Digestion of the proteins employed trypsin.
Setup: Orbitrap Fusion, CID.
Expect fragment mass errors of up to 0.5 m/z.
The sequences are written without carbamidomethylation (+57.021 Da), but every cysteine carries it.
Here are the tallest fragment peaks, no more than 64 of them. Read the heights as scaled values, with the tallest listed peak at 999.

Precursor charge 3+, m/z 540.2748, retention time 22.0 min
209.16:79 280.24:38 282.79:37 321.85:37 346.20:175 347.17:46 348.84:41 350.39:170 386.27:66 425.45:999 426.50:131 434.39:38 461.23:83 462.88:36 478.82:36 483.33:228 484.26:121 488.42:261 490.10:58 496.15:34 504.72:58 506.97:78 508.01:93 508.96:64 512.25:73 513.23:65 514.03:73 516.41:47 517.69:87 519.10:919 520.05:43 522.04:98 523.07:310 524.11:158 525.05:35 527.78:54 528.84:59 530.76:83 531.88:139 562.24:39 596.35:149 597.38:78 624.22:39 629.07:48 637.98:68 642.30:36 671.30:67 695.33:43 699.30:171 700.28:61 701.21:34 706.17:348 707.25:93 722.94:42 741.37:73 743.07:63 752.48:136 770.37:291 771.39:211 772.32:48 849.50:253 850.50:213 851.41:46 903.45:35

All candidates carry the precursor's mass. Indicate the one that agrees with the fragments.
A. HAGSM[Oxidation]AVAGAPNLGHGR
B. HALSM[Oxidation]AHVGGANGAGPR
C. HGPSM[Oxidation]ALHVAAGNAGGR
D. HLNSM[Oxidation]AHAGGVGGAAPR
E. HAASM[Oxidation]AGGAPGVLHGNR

E fits best. The matched b and y ions number 8 for A, 10 for B, 7 for C, 2 for D and 23 for E.

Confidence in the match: secure
Fragment annotation: [(209.16, "b2"), (280.24, "b3"), (346.20, "y3"), (350.39, "b8^2"), (425.45, "y8^2"), (434.39, "b10^2"), (461.23, "y9^2"), (462.88, "b11^2"), (483.33, "y4"), (512.25, "b12^2"), (517.69, "y11^2"), (596.35, "y5"), (597.38, "y5 isotope"), (642.30, "b7"), (695.33, "y6"), (699.30, "b8"), (700.28, "b8 isotope"), (706.17, "y15^2"), (722.94, "b16^2"), (741.37, "y16^2"), (752.48, "y7"), (770.37, "b9"), (849.50, "y8")]